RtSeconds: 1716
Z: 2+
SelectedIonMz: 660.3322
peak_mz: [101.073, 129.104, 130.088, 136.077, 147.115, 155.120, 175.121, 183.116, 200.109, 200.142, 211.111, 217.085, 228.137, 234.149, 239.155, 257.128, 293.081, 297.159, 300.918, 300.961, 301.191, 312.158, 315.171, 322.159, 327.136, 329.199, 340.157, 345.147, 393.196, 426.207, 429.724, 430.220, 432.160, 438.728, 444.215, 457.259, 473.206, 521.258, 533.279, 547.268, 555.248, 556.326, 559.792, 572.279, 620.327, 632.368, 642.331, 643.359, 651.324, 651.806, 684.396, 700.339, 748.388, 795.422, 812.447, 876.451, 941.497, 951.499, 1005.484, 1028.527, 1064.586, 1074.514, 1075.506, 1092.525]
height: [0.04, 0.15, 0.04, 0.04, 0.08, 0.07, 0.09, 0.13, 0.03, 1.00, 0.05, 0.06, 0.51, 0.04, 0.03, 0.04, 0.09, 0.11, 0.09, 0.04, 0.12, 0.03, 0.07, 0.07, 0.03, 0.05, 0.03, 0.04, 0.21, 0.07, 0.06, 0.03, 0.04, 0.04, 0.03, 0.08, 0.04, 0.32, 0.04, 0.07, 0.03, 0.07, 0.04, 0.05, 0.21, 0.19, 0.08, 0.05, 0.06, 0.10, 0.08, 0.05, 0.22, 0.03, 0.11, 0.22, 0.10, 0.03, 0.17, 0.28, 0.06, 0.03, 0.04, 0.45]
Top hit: NLSEQQVQAM(+15.99)R (high)
Mods: oxidation on M10; Chemical formula: C52H90N18O20S; Calculated monoisotopic mass: 1318.6299 Da; Precursor error: +15.1 ppm; Matched intensity: 73%; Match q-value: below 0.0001; Protein's organism: Carnobacterium divergens; Observed mass: 1318.650 Da; Order taken from the database: N1-L2
Annotated peaks:
175.12	y1
322.16	y2
393.20	y3
521.26	y4
620.33	y5
748.39	y6
876.45	y7
438.73	y7²⁺
1005.48	y8
1092.53	y9
228.14	b2
315.17	b3
444.22	b4
572.28	b5
700.34	b6
329.20	y3-CH4SO
457.26	y4-CH4SO
556.33	y5-CH4SO
812.45	y7-CH4SO
941.50	y8-CH4SO
1028.53	y9-CH4SO
1074.51	y9-H2O
1075.51	y9-NH3
211.11	b2-NH3
297.16	b3-H2O
426.21	b4-H2O
555.25	b5-NH3
200.14	a2
651.32	precursor-H2O²⁺
217.09	int SE
257.13	int QQ
327.14	int SEQ-H2O
345.15	int SEQ
473.21	int SEQQ
101.07	imm(Q)

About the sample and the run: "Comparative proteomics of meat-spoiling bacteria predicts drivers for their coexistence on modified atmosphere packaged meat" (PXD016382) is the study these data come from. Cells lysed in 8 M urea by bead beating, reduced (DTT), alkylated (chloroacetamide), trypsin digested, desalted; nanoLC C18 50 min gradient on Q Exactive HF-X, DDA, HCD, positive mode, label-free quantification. Experimental condition: material: bacterial cells; medium: meat simulation medium; time: exponential growth phase. Protein cleavage by trypsin. Setup: Q Exactive HF-X, HCD.